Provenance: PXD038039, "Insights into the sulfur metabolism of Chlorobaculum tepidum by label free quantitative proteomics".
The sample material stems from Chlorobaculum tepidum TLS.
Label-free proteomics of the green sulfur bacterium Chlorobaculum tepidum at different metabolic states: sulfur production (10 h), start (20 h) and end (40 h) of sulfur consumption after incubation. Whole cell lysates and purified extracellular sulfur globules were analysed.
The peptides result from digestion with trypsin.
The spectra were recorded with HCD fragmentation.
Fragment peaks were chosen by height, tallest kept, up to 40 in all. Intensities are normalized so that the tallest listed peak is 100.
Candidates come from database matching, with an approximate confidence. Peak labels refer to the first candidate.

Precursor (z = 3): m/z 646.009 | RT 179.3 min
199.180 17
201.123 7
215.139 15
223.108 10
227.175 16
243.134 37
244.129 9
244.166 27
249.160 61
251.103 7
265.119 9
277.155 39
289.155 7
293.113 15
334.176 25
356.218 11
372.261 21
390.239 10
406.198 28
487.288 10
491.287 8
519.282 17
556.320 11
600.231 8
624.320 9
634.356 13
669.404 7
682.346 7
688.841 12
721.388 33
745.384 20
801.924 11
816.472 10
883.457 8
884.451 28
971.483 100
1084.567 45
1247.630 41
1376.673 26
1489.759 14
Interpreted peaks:
- y8, 971.483
- LY-28 internal, 249.160
- y9, 1084.567
- y10, 1247.630
- LY internal, 277.155
- LE internal, 243.134
- y6, 721.388
- LEY internal, 406.198
- y7, 884.451
- y2, 244.166
- y11, 1376.673
- b3, 334.176
- y3, 372.261
- y12^2+, 745.384
- LL-28 internal, 199.180
- YLLE internal, 519.282
- LL internal, 227.175
- EY internal, 293.113
- LE-28 internal, 215.139
- y12, 1489.759
- y5, 634.356
- y11^2+, 688.841
- y13^2+, 801.924
- LLE internal, 356.218
- SY-28 internal, 223.108
- LYL internal, 390.239
- y4, 487.288
- DK internal, 244.129
- y10^2+, 624.320
- EY-28 internal, 265.119
- y14^2+, 883.457
- SY internal, 251.103
- IS internal, 201.123
Sequence: GLYLLEYISYSFDKPK [99%]
Modified residues: none
Formula: C94H138N18O26
Share of listed intensity explained: 93%
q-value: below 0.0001
Source protein: DNA-directed RNA polymerase subunit beta (rpoB, Q8KG15)
Organism: Chlorobaculum tepidum
Observed mass: 1935.005 Da